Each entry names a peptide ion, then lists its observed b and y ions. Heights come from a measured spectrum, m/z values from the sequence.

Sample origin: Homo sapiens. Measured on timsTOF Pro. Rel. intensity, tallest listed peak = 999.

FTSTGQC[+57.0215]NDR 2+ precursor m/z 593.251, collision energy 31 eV
<290.146, 380> [y2]
<404.189, 833> [y3]
<564.219, 999> [y4]
<692.278, 848> [y5]
<749.299, 571> [y6]
<850.347, 325> [y7]
<896.357, 571> [b8]
<937.379, 872> [y8]

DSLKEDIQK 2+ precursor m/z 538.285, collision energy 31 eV
<444.245, 92> [b4]
<503.282, 733> [y4]
<632.325, 982> [y5]
<688.315, 891> [b6]
<760.420, 774> [y6]
<801.399, 433> [b7]
<873.504, 999> [y7]

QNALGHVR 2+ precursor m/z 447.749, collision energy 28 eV
<411.246, 429> [y3]
<468.268, 570> [y4]
<581.352, 494> [y5]
<652.389, 999> [y6]
<766.432, 635> [y7]

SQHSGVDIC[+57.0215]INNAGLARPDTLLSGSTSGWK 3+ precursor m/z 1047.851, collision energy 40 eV
<596.279, 527> [b6]
<711.306, 808> [b7]
<984.420, 472> [b9]
<1003.479, 808> [b19++]
<1097.504, 999> [b10]
<1110.545, 490> [b21++]
<1136.595, 854> [y11]
<1351.682, 836> [y26++]
<1395.198, 908> [y27++]

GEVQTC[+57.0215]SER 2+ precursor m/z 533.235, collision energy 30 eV
<304.162, 765> [y2]
<391.194, 289> [y3]
<551.224, 425> [y4]
<652.272, 999> [y5]
<762.309, 276> [b7]
<780.331, 914> [y6]
<879.399, 136> [y7]

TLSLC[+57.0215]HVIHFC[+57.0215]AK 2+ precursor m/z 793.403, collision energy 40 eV
<218.150, 646> [y2]
<302.171, 396> [b3]
<378.181, 469> [y3]
<415.255, 597> [b4]
<525.249, 828> [y4]
<575.286, 432> [b5]
<662.308, 420> [y5]
<712.345, 536> [b6]
<775.392, 767> [y6]
<811.413, 779> [b7]
<874.460, 305> [y7]
<924.497, 402> [b8]
<1011.519, 420> [y8]
<1061.556, 250> [b9]
<1171.550, 463> [y9]
<1208.625, 408> [b10]
<1371.666, 999> [y11]

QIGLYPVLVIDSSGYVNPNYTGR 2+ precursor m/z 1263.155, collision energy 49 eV
<412.255, 622> [b4]
<575.319, 999> [b5]
<707.347, 728> [y6]
<771.440, 410> [b7]
<821.390, 522> [y7]
<884.524, 370> [b8]
<920.458, 437> [y8]
<983.592, 370> [b9]
<1096.677, 728> [b10]
<1227.575, 357> [y11]
<1429.634, 364> [y13]

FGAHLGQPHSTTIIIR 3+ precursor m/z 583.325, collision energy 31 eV
<401.287, 335> [y3]
<413.193, 396> [b4]
<470.782, 609> [y8++]
<473.238, 568> [b9++]
<516.754, 669> [b10++]
<519.309, 705> [y9++]
<526.277, 568> [b5]
<583.299, 345> [b6]
<583.338, 411> [y10++]
<611.849, 664> [y11++]
<615.419, 370> [y5]
<668.391, 527> [y12++]
<674.344, 583> [b13++]
<711.357, 451> [b7]
<716.466, 446> [y6]
<736.920, 923> [y13++]
<803.499, 999> [y7]
<808.410, 238> [b8]
<940.557, 274> [y8]
<945.469, 56> [b9]
<1032.501, 198> [b10]
<1037.610, 325> [y9]
<1222.690, 198> [y11]

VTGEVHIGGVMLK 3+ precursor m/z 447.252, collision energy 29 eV
<387.187, 696> [b4]
<427.749, 999> [y8++]
<604.349, 454> [y6]
<717.433, 575> [y7]
<850.442, 492> [b9]

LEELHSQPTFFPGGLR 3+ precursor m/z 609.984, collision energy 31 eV
<243.134, 491> [b2]
<288.203, 449> [y2]
<345.224, 630> [y3]
<402.246, 860> [y4]
<419.209, 844> [b7++]
<485.261, 264> [b4]
<496.272, 420> [y9++]
<499.299, 999> [y5]
<560.301, 395> [y10++]
<622.320, 432> [b5]
<646.367, 399> [y6]
<665.327, 306> [b11++]
<672.346, 101> [y12++]
<709.352, 50> [b6]
<793.410, 407> [y14++]
<793.436, 470> [y7]
<837.410, 323> [b7]
<894.483, 340> [y8]
<991.536, 201> [y9]
<1035.510, 214> [b9]
<1182.579, 256> [b10]
<1206.627, 386> [y11]
<1329.647, 218> [b11]